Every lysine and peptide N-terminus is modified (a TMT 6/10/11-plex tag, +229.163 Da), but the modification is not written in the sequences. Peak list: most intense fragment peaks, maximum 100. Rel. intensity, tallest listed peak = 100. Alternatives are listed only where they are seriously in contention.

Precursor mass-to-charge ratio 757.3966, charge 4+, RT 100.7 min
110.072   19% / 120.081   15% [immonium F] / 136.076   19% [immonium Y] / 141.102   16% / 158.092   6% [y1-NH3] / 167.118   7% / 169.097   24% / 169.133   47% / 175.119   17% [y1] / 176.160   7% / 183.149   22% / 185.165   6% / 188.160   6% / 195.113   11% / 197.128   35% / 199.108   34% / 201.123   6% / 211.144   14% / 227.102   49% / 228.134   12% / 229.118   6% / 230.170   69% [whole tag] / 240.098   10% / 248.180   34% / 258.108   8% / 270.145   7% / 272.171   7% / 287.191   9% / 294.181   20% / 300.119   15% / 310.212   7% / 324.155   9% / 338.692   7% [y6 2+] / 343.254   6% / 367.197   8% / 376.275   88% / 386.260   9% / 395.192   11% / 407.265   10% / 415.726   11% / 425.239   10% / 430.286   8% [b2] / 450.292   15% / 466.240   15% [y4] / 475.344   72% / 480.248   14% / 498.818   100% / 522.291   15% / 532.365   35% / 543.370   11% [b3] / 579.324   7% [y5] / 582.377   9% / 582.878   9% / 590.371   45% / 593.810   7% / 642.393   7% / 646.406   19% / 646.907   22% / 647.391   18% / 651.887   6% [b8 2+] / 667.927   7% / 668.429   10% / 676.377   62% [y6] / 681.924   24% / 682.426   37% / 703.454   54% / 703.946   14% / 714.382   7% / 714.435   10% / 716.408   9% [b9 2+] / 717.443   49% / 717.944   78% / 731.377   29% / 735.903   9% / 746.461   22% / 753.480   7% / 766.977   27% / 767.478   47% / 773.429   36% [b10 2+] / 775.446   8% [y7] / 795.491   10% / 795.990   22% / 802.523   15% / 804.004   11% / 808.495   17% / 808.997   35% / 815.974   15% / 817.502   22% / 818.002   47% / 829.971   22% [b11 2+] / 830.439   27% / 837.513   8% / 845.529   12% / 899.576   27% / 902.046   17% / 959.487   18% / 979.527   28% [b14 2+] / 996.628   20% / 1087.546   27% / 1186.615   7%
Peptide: SLLSGEEKENLPSDYMVPIFSGR
Match confidence: strong
Error: -8.7 ppm; Bonds covered: 12 of 22; Source protein: Myomesin-1 (MYOM1, A0A9L0SLX0); Protein's organism: Equus caballus; Observed mass: 3025.557 Da; Residues whose order the peaks leave open: S1-L2, S4-K8, P12-D14, Y15-M16, F20-G22
Probable second peptide in the scan: GVAGALRPLVQAAVTPAPEPPVLDVK (4+, m/z 756.70): y1 376.275, b2 386.260, y2 475.344, y3 590.371, y4 703.454, y5 802.523, y6 899.576, y7 996.628

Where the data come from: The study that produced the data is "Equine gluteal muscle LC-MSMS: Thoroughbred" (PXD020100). Species: Equus caballus. Sample conditions: strain: Thoroughbred; material: gluteus medius muscle; mixed groups: 5 RER-susceptible and 5 control horses in one TMT11 multiplex. The proteins were cleaved with trypsin. Instrument for these spectra: Q Exactive HF.